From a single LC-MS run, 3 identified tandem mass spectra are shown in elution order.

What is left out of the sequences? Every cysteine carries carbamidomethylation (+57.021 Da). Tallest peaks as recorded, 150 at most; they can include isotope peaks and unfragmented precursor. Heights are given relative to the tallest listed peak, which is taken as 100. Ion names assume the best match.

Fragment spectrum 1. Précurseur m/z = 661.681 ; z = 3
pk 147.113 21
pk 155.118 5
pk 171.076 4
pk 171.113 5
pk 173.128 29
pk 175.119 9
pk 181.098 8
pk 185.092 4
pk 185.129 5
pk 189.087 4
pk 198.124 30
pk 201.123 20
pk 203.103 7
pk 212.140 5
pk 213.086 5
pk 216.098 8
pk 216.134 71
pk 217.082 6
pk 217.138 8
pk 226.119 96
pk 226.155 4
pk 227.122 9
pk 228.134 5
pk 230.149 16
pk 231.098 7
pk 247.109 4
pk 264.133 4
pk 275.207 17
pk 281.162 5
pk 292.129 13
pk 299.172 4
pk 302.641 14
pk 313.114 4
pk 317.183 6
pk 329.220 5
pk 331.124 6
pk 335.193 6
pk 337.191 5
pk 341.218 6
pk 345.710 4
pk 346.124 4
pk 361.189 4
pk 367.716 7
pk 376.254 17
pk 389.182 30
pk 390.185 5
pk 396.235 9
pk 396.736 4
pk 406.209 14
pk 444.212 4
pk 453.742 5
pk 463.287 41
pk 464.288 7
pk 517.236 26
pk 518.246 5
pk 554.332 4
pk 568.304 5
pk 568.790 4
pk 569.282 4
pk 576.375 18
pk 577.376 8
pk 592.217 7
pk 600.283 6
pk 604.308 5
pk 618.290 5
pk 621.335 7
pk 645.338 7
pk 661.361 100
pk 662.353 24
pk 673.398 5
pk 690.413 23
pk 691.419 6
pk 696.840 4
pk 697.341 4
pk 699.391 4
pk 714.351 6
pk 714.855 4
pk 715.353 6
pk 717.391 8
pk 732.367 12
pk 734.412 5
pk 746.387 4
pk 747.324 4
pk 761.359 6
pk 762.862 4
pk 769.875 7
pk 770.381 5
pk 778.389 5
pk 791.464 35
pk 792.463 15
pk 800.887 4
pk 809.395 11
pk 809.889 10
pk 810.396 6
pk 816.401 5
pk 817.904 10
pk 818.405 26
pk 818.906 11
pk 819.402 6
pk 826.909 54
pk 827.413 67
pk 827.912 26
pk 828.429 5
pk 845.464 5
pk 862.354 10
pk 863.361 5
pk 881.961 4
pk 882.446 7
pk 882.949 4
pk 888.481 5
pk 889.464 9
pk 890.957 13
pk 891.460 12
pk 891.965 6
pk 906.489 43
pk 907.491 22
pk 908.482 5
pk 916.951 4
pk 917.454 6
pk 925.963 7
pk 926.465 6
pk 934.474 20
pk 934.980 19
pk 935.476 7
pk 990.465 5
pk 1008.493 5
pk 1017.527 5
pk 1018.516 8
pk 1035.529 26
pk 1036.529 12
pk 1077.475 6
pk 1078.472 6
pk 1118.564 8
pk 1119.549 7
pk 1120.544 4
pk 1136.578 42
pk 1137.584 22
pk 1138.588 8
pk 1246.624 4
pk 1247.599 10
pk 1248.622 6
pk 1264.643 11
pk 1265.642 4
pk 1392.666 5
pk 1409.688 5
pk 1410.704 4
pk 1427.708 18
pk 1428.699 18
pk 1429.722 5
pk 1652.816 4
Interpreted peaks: y1 147.113 | internal-ST-H2O 171.076 | a2 173.128 | internal-ST 189.087 | internal-PQ-CO 198.124 | b2 201.123 | internal-TE-CO 203.103 | internal-TK-H2O 212.140 | internal-TE-H2O 213.086 | internal-TN 216.098 | internal-SK 216.134 | internal-DT 217.082 | internal-SK M+1 217.138 | internal-PQ 226.119 | internal-KP 226.155 | internal-PQ M+1 227.122 | internal-NL 228.134 | internal-TK 230.149 | internal-TE 231.098 | internal-QY-CO 264.133 | y2 275.207 | internal-QY 292.129 | internal-STK-H2O 299.172 | internal-DTN-H2O 313.114 | internal-STK 317.183 | b3 329.220 | internal-DTN 331.124 | y6²⁺ 345.710 | internal-TED 346.124 | y3 376.254 | internal-PQY 389.182 | internal-PQY M+1 390.185 | y7²⁺ 396.235 | y7²⁺ M+1 396.736 | internal-DTNL 444.212 | y8²⁺ 453.742 | y4 463.287 | y4 M+1 464.288 | b5 554.332 | y10²⁺ 568.790 | y5 576.375 | y5 M+1 577.376 | internal-PQYQT 618.290 | y6-NH3 673.398 | y6 690.413 | y6 M+1 691.419 | b6-H2O 699.391 | y12²⁺ 714.351 | y12²⁺ M+1 714.855 | y12²⁺ M+2 715.353 | b6 717.391 | y13-NH3²⁺ 769.875 | y13-NH3²⁺ M+1 770.381 | y13²⁺ 778.389 | y7 791.464 | y7 M+1 792.463 | y14-H2O²⁺ 817.904 | y14-NH3²⁺ 818.405 | y14-NH3²⁺ M+1 818.906 | y14-NH3²⁺ M+2 819.402 | y14²⁺ 826.909 | y14²⁺ M+1 827.413 | y14²⁺ M+2 827.912 | b7-NH3 828.429 | b7 845.464 | y15-H2O²⁺ 881.961 | y15-NH3²⁺ 882.446 | y15-NH3²⁺ M+1 882.949 | y8-H2O 888.481 | y8-NH3 889.464 | y15²⁺ 890.957 | y15²⁺ M+1 891.460 | y15²⁺ M+2 891.965 | y8 906.489 | y8 M+1 907.491 | y16-NH3²⁺ 925.963 | y16-NH3²⁺ M+1 926.465 | y16²⁺ 934.474 | y16²⁺ M+1 934.980 | y16²⁺ M+2 935.476 | y9-H2O 1017.527 | y9-NH3 1018.516 | y9 1035.529 | y9 M+1 1036.529 | y10-H2O 1118.564 | y10-NH3 1119.549 | y10-NH3 M+1 1120.544 | y10 1136.578 | y10 M+1 1137.584 | y10 M+2 1138.588 | y11-H2O 1246.624 | y11-NH3 1247.599 | y11 1264.643 | y11 M+1 1265.642 | y12-H2O 1409.688 | y12-H2O M+1 1410.704 | y12 1427.708 | y14 1652.816
Assignment: ISKPQYQTEDTNLSTKK via the M+2 peak (99%)

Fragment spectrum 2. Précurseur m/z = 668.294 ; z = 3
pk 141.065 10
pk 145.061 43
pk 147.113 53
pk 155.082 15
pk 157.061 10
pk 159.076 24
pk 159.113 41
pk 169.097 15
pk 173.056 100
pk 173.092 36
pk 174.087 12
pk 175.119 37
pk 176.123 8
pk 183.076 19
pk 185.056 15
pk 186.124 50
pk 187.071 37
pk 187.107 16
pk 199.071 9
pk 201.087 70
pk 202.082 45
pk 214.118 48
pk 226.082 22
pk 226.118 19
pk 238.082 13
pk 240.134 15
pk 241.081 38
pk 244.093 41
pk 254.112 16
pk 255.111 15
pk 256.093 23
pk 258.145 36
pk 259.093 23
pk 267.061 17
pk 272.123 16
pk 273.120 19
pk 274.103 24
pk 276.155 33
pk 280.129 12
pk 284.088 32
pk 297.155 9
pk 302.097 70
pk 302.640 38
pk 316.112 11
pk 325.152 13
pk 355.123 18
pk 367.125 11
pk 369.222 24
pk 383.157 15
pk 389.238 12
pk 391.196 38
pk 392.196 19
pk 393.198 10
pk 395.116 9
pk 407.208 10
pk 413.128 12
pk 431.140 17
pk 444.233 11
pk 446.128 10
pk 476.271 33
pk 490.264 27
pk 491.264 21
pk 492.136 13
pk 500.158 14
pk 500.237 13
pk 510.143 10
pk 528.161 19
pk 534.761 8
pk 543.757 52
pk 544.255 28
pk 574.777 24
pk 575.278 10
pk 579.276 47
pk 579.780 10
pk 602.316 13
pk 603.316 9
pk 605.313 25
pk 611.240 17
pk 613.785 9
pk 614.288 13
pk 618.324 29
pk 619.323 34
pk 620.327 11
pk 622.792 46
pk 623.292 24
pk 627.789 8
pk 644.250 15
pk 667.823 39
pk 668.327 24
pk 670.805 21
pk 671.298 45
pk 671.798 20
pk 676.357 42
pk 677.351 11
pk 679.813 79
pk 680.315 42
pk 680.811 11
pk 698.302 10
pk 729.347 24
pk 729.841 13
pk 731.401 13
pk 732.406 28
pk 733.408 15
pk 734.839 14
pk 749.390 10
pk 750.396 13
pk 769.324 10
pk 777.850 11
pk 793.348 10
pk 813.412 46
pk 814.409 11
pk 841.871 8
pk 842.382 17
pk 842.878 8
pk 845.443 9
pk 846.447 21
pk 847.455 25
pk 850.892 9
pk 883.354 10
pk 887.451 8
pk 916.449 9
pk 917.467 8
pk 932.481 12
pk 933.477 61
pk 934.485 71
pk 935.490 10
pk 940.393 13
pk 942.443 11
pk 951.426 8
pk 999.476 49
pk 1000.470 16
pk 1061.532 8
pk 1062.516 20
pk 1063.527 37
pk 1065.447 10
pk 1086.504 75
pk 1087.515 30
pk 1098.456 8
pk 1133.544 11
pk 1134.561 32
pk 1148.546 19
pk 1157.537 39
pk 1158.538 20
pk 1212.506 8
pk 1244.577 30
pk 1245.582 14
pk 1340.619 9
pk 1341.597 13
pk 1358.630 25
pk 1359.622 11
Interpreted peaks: internal-SA-H2O 141.065 | a2 145.061 | y1 147.113 | internal-SA 159.076 | b2 173.056 | internal-AE-CO 173.092 | internal-NS-CO 174.087 | internal-AE-H2O 183.076 | internal-NV-CO 186.124 | internal-GE 187.071 | internal-AE 201.087 | internal-NS 202.082 | internal-NV 214.118 | internal-EN-H2O 226.082 | internal-EE-H2O 241.081 | internal-EN 244.093 | internal-NSA-H2O 255.111 | y2-H2O 258.145 | internal-EE 259.093 | internal-NSA 273.120 | a3 274.103 | y2 276.155 | b3-H2O 284.088 | b3 302.097 | internal-GEE 316.112 | y3 389.238 | y7²⁺ 407.208 | b4-H2O 413.128 | b4 431.140 | y4 476.271 | y9²⁺ 500.237 | b5-NH3 528.161 | y10²⁺ 543.757 | y10²⁺ M+1 544.255 | y11²⁺ 579.276 | y11²⁺ M+1 579.780 | y5 605.313 | y12-H2O²⁺ 613.785 | y12-H2O²⁺ M+1 614.288 | y12²⁺ 622.792 | y12²⁺ M+1 623.292 | b6 644.250 | y13-H2O²⁺ 670.805 | y13-NH3²⁺ 671.298 | y13-NH3²⁺ M+1 671.798 | y6 676.357 | y13²⁺ 679.813 | y13²⁺ M+1 680.315 | y13²⁺ M+2 680.811 | y14²⁺ 729.347 | y15-NH3²⁺ 777.850 | y7 813.412 | y7 M+1 814.409 | y16-NH3²⁺ 842.382 | y16-NH3²⁺ M+1 842.878 | y16²⁺ 850.892 | y8 942.443 | y9 999.476 | y10 1086.504 | y10 M+1 1087.515 | y11 1157.537 | y11 M+1 1158.538 | y12 1244.577 | y12 M+1 1245.582 | y13-H2O 1340.619 | y13-NH3 1341.597 | y13 1358.630 | y13 M+1 1359.622
Assignment: DGEENVNSASGEHAESLEK via the M+1 peak (99%)

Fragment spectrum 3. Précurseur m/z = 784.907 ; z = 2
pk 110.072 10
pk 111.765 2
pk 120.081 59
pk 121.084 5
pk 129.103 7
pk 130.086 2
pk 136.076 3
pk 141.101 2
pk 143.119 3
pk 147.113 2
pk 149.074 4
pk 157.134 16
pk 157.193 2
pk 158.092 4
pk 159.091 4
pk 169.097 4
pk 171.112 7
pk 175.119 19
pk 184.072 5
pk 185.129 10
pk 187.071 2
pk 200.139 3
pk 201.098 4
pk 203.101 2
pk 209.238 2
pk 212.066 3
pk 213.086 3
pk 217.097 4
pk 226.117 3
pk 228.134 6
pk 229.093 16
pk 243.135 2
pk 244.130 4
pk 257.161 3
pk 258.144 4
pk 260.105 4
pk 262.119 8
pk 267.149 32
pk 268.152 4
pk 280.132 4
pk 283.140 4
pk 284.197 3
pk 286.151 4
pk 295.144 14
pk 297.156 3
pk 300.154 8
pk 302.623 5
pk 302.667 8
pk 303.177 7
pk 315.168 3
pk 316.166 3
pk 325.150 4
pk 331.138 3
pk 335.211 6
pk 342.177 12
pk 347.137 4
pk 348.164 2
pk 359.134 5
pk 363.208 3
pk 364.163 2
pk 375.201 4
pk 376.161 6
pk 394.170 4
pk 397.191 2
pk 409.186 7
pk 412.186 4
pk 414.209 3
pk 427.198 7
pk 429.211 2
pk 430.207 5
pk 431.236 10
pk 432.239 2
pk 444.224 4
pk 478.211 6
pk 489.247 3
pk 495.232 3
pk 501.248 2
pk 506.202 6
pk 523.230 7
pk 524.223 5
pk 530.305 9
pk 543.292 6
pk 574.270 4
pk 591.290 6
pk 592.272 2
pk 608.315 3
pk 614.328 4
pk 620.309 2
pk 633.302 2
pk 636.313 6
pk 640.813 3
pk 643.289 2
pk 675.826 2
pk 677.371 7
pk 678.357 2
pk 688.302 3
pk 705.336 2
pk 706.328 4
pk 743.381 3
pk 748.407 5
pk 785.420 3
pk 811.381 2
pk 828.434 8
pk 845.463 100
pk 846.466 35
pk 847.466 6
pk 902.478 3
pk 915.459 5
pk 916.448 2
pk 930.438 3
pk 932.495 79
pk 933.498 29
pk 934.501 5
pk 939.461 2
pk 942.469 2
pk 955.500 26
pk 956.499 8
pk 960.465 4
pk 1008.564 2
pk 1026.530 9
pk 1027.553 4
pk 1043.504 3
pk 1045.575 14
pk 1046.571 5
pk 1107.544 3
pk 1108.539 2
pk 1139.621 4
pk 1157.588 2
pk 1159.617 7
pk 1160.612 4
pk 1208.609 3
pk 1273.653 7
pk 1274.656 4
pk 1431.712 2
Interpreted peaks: imm(F) 120.081 | imm(F) M+1 121.084 | internal-PA-CO 141.101 | y1-NH3 158.092 | internal-PA 169.097 | y1 175.119 | internal-NL-CO 200.139 | internal-NN-CO 201.098 | internal-NL 228.134 | internal-NN 229.093 | internal-FN 262.119 | a2 267.149 | a2 M+1 268.152 | y2-NH3 286.151 | b2 295.144 | internal-NLS-H2O 297.156 | y2 303.177 | internal-NLS 315.168 | internal-PAF 316.166 | internal-NNL 342.177 | internal-FVQ 375.201 | internal-FNN 376.161 | b3 409.186 | y3-NH3 414.209 | internal-NNLS 429.211 | y3 431.236 | y3 M+1 432.239 | internal-FNNL 489.247 | a4 495.232 | b4-NH3 506.202 | b4 523.230 | y4 530.305 | internal-PAFVQ 543.292 | a5 608.315 | b5 636.313 | y5 677.371 | b6-H2O 705.336 | y6 748.407 | y7-NH3 828.434 | y7 845.463 | y7 M+1 846.466 | y7 M+2 847.466 | y8-NH3 915.459 | y8 932.495 | y8 M+1 933.498 | y8 M+2 934.501 | y9 1045.575 | y9 M+1 1046.571 | y10 1159.617 | y10 M+1 1160.612 | y11 1273.653 | y11 M+1 1274.656
Assignment: FFNNLSPAFVQQR via the M+1 peak (99%)

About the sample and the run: The origin of the sample is Echinococcus multilocularis. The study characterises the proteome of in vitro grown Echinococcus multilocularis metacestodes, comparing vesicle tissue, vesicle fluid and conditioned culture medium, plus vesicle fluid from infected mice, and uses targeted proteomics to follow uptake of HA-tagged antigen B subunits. Recorded for this sample: material: metacestode vesicle tissue; method: nanoLC C18, Q Exactive, data-dependent label-free. Cleavage enzyme: trypsin. Note that fragmentation was by HCD.